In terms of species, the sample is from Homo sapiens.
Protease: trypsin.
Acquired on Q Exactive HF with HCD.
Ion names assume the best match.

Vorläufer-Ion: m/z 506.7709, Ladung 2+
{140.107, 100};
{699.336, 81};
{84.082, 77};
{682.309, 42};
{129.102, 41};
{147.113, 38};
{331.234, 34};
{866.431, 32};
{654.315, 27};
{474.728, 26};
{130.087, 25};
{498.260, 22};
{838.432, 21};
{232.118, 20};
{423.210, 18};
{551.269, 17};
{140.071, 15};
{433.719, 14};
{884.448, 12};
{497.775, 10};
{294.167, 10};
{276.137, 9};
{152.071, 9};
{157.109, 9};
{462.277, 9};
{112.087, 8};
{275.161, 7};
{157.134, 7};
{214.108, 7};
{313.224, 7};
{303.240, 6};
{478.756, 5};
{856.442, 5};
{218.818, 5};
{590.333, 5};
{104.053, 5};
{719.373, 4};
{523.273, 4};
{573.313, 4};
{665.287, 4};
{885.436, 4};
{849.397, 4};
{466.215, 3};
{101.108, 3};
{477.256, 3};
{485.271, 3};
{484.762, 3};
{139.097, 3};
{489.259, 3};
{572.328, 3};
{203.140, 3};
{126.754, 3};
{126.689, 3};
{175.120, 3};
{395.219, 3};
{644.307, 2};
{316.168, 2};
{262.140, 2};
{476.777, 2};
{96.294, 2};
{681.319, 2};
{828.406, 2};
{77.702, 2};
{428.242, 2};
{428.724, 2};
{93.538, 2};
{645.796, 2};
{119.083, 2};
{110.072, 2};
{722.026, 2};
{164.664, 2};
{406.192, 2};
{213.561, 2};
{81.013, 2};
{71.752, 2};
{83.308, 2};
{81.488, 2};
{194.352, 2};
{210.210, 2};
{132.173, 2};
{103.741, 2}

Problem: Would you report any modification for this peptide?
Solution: Yes, modified as follows: propionylation on K6.

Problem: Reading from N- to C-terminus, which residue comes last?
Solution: It is lysine (K).

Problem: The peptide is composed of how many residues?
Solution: Number of residues: 7.

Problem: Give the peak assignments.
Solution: {"147.113": "y1 +K", "331.234": "y2 +K(+56.03)", "462.277": "y3 +M", "590.333": "y4 +Q", "719.373": "y5 +E", "856.442": "y6 +H", "428.724": "y6^2", "294.167": "b2 +RH", "423.210": "b3 +E", "551.269": "b4 +Q", "276.137": "b4^2", "682.309": "b5 +M", "866.431": "b6 +K(+56.03)", "433.719": "b6^2", "129.102": "y1-H2O", "130.087": "y1-NH3", "313.224": "y2-H2O", "838.432": "y6-H2O", "665.287": "b5-NH3", "849.397": "b6-NH3", "395.219": "a3", "523.273": "a4", "654.315": "a5", "498.260": "parent-NH3^2", "84.082": "immonium K-NH3", "101.108": "immonium K", "104.053": "immonium M", "110.072": "immonium H", "112.087": "immonium R-NH3"}

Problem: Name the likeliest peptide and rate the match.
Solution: RHEQMK(+56.03)K
Est. probability: 90%